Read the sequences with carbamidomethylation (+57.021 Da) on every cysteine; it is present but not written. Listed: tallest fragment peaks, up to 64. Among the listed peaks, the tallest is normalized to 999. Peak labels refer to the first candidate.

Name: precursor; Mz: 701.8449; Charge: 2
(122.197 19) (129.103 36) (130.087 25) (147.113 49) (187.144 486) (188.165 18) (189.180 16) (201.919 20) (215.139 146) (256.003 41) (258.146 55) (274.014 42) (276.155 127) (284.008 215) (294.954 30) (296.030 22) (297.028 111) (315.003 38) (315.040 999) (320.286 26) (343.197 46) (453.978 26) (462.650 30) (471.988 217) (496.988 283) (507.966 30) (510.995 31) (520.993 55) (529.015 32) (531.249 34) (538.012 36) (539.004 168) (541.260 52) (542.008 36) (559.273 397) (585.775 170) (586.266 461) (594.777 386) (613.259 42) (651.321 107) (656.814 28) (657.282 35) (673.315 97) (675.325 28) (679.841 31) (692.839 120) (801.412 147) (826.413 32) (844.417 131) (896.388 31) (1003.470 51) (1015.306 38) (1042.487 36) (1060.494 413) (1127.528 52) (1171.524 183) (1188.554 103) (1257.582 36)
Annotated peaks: a2+ = 187.144, y11-NH3++ = 586.266, y10+ = 1060.494, y5+ = 559.273, y11++ = 594.777, y11-NH3+ = 1171.524, y11-H2O++ = 585.775, y7+ = 801.412, b2+ = 215.139, b8+ = 844.417, y2+ = 276.155, precursor-H2O++ = 692.839, y12++ = 651.321, y11+ = 1188.554, y6+ = 673.315, y2-H2O+ = 258.146, y5-H2O+ = 541.260, b11+ = 1127.528, y9+ = 1003.470, y1+ = 147.113, b3+ = 343.197, y10-H2O+ = 1042.487, y1-H2O+ = 129.103, b8-H2O+ = 826.413, y1-NH3+ = 130.087
Top candidate: TLQGSDKNPGEEK (99%)
Matched intensity: 58%
Cleavages seen: 9 of 12
Source protein: Protein phosphatase 1 regulatory subunit 15A (PPP1R15A, O75807)
Protein positions: 150-162
Neutral mass: 1401.675 Da
Order not shown by the fragments: S5-D6, P9-E11

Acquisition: This sample is of Homo sapiens origin. Proteolysis: trypsin. The spectra were recorded with HCD fragmentation.